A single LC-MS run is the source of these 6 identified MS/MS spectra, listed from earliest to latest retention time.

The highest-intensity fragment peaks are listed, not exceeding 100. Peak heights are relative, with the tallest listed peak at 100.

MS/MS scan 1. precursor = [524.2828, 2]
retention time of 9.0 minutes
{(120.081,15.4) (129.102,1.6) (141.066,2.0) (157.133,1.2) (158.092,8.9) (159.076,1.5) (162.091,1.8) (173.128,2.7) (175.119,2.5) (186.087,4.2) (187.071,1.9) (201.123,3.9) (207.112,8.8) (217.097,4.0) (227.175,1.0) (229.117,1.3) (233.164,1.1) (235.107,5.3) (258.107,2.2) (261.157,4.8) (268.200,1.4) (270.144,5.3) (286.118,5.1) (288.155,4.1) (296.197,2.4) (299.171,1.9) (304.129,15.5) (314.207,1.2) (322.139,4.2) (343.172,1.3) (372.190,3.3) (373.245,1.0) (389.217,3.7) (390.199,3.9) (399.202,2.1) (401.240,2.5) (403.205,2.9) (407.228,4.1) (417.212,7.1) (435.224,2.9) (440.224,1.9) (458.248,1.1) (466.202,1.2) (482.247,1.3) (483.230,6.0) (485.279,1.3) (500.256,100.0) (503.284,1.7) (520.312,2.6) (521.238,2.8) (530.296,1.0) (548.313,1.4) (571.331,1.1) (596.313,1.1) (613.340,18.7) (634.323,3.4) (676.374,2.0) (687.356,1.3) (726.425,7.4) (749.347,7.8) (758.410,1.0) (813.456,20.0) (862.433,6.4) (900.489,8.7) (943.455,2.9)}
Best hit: FSSLLPGGNR
Assignment confidence: 0.99
Explained peaks: 500.256 -> y5; 813.456 -> y8; 613.340 -> y6; 304.129 -> b3-H2O; 120.081 -> imm. F; 158.092 -> y1-NH3; 207.112 -> a2; 900.489 -> y9; 726.425 -> y7; 417.212 -> b4-H2O; 483.230 -> y5-NH3; 270.144 -> int. SSL-H2O; 235.107 -> b2; 322.139 -> b3; 407.228 -> y8^2+; 288.155 -> int. SSL; 217.097 -> b2-H2O; 201.123 -> int. SL; 435.224 -> b4; 403.205 -> y4; 173.128 -> int. SL-CO; 175.119 -> y1; 401.240 -> int. SSLL; 296.197 -> int. SLL-H2O; 314.207 -> int. SLL; 596.313 -> y6-NH3; 227.175 -> int. LL; 530.296 -> b5-H2O

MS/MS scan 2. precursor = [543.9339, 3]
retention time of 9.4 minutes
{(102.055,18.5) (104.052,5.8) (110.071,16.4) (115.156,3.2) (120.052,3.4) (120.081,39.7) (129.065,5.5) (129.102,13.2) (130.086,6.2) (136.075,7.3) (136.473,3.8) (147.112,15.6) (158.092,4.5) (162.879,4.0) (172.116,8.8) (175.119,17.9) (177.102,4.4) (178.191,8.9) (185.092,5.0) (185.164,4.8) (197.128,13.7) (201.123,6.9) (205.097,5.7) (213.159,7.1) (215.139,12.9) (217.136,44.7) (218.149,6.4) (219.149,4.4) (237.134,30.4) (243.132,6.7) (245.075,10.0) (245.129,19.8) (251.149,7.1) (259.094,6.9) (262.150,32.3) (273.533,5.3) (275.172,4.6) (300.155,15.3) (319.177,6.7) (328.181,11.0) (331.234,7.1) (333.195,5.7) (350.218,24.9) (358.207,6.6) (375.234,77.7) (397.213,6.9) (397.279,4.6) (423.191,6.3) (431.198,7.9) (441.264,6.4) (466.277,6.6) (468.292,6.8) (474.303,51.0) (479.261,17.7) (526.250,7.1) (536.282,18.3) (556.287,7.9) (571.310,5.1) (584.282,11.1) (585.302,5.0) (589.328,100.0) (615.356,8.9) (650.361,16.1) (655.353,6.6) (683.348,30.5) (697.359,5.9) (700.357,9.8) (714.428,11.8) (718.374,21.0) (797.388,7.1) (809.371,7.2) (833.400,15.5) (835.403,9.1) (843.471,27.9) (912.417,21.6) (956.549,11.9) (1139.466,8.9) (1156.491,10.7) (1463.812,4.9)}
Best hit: VHLEGFNDEDVISR
Assignment confidence: 0.99
Explained peaks: 589.328 -> y5; 375.234 -> y3; 474.303 -> y4; 120.081 -> imm. F; 262.150 -> y2; 683.348 -> b6; 237.134 -> b2; 350.218 -> b3; 912.417 -> b8; 718.374 -> y6; 102.055 -> imm. E; 536.282 -> b5; 175.119 -> y1; 479.261 -> b4; 110.071 -> imm. H; 833.400 -> y7; 300.155 -> int. LEG; 215.139 -> int. LE-CO; 1156.491 -> b10; 245.075 -> int. DE; 700.357 -> y6-H2O; 1139.466 -> b10-NH3; 213.159 -> int. VI; 797.388 -> b7; 251.149 -> int. HL; 201.123 -> int. IS; 243.132 -> int. LE; 358.207 -> y3-NH3; 655.353 -> a6; 205.097 -> int. GF; 185.164 -> int. VI-CO; 158.092 -> y1-NH3; 177.102 -> int. GF-CO

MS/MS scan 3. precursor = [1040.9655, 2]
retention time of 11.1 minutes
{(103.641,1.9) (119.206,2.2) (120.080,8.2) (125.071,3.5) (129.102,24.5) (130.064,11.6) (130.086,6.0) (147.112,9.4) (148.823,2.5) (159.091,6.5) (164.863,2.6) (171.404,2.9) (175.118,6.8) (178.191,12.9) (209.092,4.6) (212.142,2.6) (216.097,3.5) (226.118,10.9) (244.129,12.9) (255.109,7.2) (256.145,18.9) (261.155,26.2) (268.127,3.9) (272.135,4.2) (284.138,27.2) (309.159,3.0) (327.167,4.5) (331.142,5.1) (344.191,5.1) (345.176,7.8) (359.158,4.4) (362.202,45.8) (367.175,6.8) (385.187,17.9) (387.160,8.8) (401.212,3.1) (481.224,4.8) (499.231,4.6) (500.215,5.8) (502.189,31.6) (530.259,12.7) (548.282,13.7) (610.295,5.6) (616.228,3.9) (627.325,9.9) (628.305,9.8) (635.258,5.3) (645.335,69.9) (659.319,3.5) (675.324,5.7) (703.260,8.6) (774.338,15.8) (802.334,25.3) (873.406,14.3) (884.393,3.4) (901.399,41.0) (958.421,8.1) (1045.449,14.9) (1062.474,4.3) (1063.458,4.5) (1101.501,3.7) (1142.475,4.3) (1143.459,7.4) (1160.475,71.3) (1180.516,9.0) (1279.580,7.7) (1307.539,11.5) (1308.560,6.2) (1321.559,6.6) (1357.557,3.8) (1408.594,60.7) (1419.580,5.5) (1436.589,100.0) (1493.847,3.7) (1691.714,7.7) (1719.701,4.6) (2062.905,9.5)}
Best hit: DRDDNSVVGSDFEPWTNK
Assignment confidence: 0.99
Explained peaks: 1436.589 -> b13; 1160.475 -> b11; 645.335 -> y5; 1408.594 -> a13; 362.202 -> y3; 901.399 -> b8; 502.189 -> b4; 284.138 -> int. PW; 261.155 -> y2; 802.334 -> b7; 129.102 -> y1-H2O; 256.145 -> int. PW-CO; 385.187 -> int. PWT; 774.338 -> a7; 1045.449 -> b10; 873.406 -> a8; 548.282 -> y4; 244.129 -> y2-NH3; 1307.539 -> b12; 627.325 -> y5-H2O; 628.305 -> y5-NH3; 147.112 -> y1; 1180.516 -> y10; 387.160 -> b3; 703.260 -> b6; 120.080 -> imm. F; 958.421 -> b9; 345.176 -> y3-NH3; 1279.580 -> y11; 1691.714 -> a15; 1143.459 -> b11-NH3; 255.109 -> b2-NH3; 367.175 -> int. PWT-H2O; 159.091 -> imm. W; 130.086 -> y1-NH3; 1419.580 -> b13-NH3; 344.191 -> y3-H2O; 1719.701 -> b15; 499.231 -> int. PWTN; 1142.475 -> b11-H2O; 272.135 -> b2; 616.228 -> b5; 216.097 -> int. TN

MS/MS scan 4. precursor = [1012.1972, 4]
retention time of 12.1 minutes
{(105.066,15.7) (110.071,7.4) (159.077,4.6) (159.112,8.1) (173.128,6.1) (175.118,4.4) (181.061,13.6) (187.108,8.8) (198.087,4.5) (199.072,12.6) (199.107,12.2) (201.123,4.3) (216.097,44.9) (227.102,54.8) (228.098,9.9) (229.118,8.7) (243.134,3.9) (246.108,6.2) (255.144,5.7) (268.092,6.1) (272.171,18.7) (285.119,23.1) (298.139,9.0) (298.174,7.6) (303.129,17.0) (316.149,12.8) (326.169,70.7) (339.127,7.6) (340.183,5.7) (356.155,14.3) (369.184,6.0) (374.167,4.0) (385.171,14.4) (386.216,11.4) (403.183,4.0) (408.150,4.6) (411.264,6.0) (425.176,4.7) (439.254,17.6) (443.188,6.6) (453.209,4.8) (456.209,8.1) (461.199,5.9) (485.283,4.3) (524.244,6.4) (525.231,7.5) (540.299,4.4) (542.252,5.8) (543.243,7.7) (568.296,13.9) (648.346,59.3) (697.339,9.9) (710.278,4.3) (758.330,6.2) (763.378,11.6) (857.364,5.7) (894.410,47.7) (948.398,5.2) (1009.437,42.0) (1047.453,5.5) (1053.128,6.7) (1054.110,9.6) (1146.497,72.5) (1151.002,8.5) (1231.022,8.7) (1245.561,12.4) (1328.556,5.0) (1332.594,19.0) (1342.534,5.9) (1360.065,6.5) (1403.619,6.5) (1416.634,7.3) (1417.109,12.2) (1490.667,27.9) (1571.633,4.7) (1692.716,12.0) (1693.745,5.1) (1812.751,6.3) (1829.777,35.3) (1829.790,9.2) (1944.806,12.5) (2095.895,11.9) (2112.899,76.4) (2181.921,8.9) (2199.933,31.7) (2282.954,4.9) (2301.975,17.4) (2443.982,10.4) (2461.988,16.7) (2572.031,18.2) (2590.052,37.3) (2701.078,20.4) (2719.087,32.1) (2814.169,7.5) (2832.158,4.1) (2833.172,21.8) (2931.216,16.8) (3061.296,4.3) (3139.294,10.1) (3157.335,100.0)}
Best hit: SQSASVESIPEVLEEC(cam)TSPADHSDSASVHDMDYVNPR
Assignment confidence: 0.99
Explained peaks: 3157.335 -> y28; 2112.899 -> y19; 1146.497 -> y9; 326.169 -> int. PEV; 648.346 -> y5; 227.102 -> int. PE; 894.410 -> y7; 216.097 -> b2; 1009.437 -> y8; 2590.052 -> y23; 2719.087 -> y24; 2199.933 -> y20; 1490.667 -> y13; 285.119 -> b3-H2O; 2701.078 -> y24-H2O; 1332.594 -> y11; 272.171 -> y2; 2572.031 -> y23-H2O; 439.254 -> int. IPEV; 303.129 -> b3; 2931.216 -> y26; 356.155 -> b4-H2O; 568.296 -> int. PEVLE; 316.149 -> int. SVE; 199.072 -> b2-NH3; 1944.806 -> y17; 1245.561 -> y10; 199.107 -> int. PE-CO; 1692.716 -> y15; 2095.895 -> y19-NH3; 763.378 -> y6; 386.216 -> y3; 2443.982 -> y22-NH3; 3139.294 -> y28-H2O; 697.339 -> int. PEVLEE; 228.098 -> int. SAS-H2O; 1829.790 -> y16; 298.139 -> int. SVE-H2O; 2181.921 -> y20-H2O; 187.108 -> int. SV; 1231.022 -> y22^2+; 229.118 -> int. VE; 1151.002 -> y21^2+; 159.112 -> int. SV-CO; 543.243 -> b6-NH3; 298.174 -> int. SIP; 2814.169 -> y25-H2O; 110.071 -> imm. H; 1053.128 -> y28^3+; 443.188 -> b5-H2O; 1360.065 -> y24^2+; 1403.619 -> y12; 1812.751 -> y16-NH3; 758.330 -> b8-H2O; 246.108 -> int. SAS; 173.128 -> int. SI-CO; 369.184 -> y3-NH3; 461.199 -> b5; 542.252 -> b6-H2O; 340.183 -> int. IPE; 255.144 -> y2-NH3; 2282.954 -> y21-H2O; 159.077 -> int. SA; 198.087 -> b2-H2O; 175.118 -> y1; 485.283 -> y4; 201.123 -> int. SI; 2832.158 -> y25; 374.167 -> b4; 403.183 -> int. SVES; 243.134 -> int. LE

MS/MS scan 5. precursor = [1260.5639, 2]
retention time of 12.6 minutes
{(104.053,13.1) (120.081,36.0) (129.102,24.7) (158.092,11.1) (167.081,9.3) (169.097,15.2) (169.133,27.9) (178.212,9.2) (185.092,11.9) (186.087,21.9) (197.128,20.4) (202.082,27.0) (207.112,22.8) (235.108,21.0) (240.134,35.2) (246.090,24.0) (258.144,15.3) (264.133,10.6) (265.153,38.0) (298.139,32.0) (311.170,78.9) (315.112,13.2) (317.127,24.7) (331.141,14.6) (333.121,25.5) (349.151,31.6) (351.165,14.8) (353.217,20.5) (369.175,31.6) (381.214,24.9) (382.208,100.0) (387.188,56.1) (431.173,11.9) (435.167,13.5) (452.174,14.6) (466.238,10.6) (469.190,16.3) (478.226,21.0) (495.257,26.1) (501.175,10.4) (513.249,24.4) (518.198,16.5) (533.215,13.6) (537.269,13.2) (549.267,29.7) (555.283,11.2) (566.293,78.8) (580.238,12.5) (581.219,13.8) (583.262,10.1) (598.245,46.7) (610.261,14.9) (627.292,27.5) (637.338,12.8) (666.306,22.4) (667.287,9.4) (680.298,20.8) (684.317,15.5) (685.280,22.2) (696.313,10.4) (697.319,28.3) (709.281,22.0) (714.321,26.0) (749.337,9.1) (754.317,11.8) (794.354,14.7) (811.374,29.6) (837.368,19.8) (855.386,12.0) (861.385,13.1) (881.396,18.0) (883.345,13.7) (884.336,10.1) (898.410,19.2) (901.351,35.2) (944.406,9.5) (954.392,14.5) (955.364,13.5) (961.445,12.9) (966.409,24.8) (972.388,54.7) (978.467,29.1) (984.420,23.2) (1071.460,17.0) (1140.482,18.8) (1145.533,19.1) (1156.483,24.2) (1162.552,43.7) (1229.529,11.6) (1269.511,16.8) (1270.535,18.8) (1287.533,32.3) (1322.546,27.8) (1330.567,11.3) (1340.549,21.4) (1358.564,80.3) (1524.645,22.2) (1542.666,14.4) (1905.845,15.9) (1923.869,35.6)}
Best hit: EKEPAEGNESSEAPSPVNAMNSFV
Assignment confidence: 0.99
Explained peaks: 382.208 -> int. PVNA; 1358.564 -> b13; 311.170 -> int. PVN; 566.293 -> int. PSPVNA; 387.188 -> b3; 598.245 -> int. PAEGNE; 1162.552 -> y11; 265.153 -> y2; 120.081 -> imm. F; 1923.869 -> b19; 240.134 -> b2-H2O; 1287.533 -> b12; 298.139 -> int. EPA; 349.151 -> int. NSF; 369.175 -> b3-H2O; 978.467 -> y9; 627.292 -> int. PVNAMN; 495.257 -> int. PSPVN; 333.121 -> int. MNS; 381.214 -> int. PSPV; 966.409 -> b9-H2O; 317.127 -> int. NAM; 513.249 -> int. PVNAM; 984.420 -> b9; 666.306 -> b6-H2O; 1524.645 -> b15-H2O; 1340.549 -> b13-H2O; 837.368 -> b8-H2O; 1145.533 -> y11-NH3; 1140.482 -> b11-H2O; 1071.460 -> b10; 1269.511 -> b12-H2O; 1905.845 -> b19-H2O; 684.317 -> b6; 258.144 -> b2; 331.141 -> int. NSF-H2O; 1542.666 -> b15; 315.112 -> int. MNS-H2O; 537.269 -> b5-H2O; 861.385 -> b17-NH3^2+; 104.053 -> imm. M; 961.445 -> y9-NH3; 580.238 -> y5-NH3; 855.386 -> b8; 431.173 -> int. NAMN; 1330.567 -> a13; 555.283 -> b5; 466.238 -> y4; 667.287 -> b6-NH3

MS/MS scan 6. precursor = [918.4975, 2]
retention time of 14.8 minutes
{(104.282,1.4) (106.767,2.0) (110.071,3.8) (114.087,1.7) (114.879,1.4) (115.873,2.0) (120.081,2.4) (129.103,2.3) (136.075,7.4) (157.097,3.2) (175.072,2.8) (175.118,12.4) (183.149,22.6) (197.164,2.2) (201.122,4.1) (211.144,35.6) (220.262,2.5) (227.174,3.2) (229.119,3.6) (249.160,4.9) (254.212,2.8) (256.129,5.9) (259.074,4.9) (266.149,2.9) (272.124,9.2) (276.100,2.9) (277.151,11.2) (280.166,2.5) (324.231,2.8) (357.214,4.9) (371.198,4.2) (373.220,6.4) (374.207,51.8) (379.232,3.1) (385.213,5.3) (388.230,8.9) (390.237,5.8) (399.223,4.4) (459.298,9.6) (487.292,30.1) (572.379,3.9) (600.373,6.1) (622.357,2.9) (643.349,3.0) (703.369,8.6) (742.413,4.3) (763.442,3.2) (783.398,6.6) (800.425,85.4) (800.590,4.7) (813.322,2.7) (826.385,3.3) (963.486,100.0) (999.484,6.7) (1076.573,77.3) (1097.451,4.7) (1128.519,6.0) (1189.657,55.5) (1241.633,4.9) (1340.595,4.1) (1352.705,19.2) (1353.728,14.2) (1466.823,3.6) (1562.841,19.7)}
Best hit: SSVPLYLIYPSVENVR
Assignment confidence: 0.98
Explained peaks: 963.486 -> y8; 800.425 -> y7; 1076.573 -> y9; 1189.657 -> y10; 374.207 -> int. PLY; 211.144 -> int. PL; 487.292 -> int. PLYL; 183.149 -> int. PL-CO; 1352.705 -> y11; 175.118 -> y1; 388.230 -> y3; 703.369 -> y6; 136.075 -> imm. Y; 783.398 -> y7-NH3; 600.373 -> int. PLYLI; 256.129 -> b3-H2O; 390.237 -> int. LYL; 742.413 -> b7-H2O; 371.198 -> b4; 201.122 -> int. VE-CO; 229.119 -> int. VE; 227.174 -> int. LI; 763.442 -> int. PLYLIY; 175.072 -> b2

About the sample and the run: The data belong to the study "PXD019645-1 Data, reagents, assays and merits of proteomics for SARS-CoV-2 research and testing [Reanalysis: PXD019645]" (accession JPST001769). Digest: trypsin. Tandem mass spectra were obtained on Orbitrap Fusion Lumos.